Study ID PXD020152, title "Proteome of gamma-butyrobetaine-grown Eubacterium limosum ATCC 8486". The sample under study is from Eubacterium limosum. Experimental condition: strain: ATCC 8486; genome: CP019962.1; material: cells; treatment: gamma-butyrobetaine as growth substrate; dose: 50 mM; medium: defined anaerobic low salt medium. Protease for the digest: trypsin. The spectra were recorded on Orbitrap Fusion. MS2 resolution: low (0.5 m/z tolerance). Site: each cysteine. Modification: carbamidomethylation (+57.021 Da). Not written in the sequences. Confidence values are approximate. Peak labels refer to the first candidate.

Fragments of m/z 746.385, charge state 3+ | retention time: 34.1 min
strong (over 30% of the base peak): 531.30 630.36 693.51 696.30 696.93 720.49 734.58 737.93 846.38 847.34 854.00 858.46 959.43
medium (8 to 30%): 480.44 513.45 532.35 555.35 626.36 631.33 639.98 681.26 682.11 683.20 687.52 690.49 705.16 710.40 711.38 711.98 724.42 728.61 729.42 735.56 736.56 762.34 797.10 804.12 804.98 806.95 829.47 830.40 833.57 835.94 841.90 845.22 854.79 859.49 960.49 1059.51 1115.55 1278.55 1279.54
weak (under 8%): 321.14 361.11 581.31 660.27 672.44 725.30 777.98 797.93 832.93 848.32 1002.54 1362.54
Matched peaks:
y3 321.14
y9(2+) 480.44
y5 531.30
y5+i 532.35
b5 555.35
y11-18(2+) 581.31
b6 626.36
y6 630.36
y6+i 631.33
b12(2+) 639.98
b13-18(2+) 681.26
y13-18(2+) 687.52
b13(2+) 690.49
y13(2+) 696.30
b14-18(2+) 737.93
y14(2+) 777.98
b8-17 829.47
y16-18(2+) 832.93
y16(2+) 841.90
b8 846.38
b8+i 847.34
b16(2+) 854.00
y8 858.46
y8+i 859.49
y9 959.43
y9+i 960.49
b19(2+) 1002.54
b11 1115.55
b12 1278.55
b12+i 1279.54
b13-17 1362.54
Match: QLLAEAGYPN(deam)GYTIDVPLSSK (confidence 90%)
PTMs: deamidation on N10; Calculated mass: 2236.1263 Da; Cleavages seen: 11 of 20; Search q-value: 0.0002; Taxon: Eubacterium limosum; Neutral mass: 2236.133 Da